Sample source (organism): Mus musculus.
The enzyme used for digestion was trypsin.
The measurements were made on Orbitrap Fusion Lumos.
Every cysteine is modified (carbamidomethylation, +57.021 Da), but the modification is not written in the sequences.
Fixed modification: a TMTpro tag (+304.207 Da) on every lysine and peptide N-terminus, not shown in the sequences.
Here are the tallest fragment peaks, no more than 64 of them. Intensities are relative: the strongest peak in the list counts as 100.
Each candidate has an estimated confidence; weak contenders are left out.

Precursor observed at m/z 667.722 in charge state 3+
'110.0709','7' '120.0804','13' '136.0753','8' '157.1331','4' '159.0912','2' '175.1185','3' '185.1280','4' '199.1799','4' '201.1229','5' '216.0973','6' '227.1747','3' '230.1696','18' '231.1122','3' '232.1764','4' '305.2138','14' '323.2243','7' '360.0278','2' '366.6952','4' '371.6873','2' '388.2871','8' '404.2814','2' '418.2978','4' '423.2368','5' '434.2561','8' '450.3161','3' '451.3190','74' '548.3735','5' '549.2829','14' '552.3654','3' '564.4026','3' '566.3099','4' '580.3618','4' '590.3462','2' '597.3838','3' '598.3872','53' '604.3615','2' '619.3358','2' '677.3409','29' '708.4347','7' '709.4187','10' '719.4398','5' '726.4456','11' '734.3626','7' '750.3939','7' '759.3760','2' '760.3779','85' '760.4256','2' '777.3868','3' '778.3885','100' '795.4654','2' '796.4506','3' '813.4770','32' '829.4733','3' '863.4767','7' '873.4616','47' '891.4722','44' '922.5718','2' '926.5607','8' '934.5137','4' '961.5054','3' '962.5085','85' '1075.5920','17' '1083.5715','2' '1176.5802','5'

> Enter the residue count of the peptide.
12 residues.

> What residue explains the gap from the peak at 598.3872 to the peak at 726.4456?
The peaks are 128.0584 apart, matching glutamine (Q) with residue mass 128.0586.

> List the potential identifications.
EDQTLALLSQFK [99%]

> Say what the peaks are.
120.08 [imm. F], 157.13 [internal-LA-CO], 185.13 [internal-LA], 199.18 [internal-LL-CO], 201.12 [internal-LS], 216.10 [internal-SQ], 227.17 [internal-LL], 305.21 [cleaved tag], 434.26 [b1], 451.32 [y1], 549.28 [b2], 598.39 [y2], 677.34 [b3], 708.43 [y3-H2O], 709.42 [y3-NH3], 726.45 [y3], 750.39 [a4], 760.38 [b4-H2O], 778.39 [b4], 795.47 [y4-H2O], 796.45 [y4-NH3], 813.48 [y4], 863.48 [a5], 873.46 [b5-H2O], 891.47 [b5], 926.56 [y5], 934.51 [a6], 962.51 [b6], 1075.59 [b7]

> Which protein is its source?
Spliceosome-associated protein CWC27 homolog (Cwc27, Q3TKY6), residues 379 to 390.

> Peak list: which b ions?
b1, b2, b3, b4, b5, b6 and b7.

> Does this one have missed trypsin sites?
None were missed.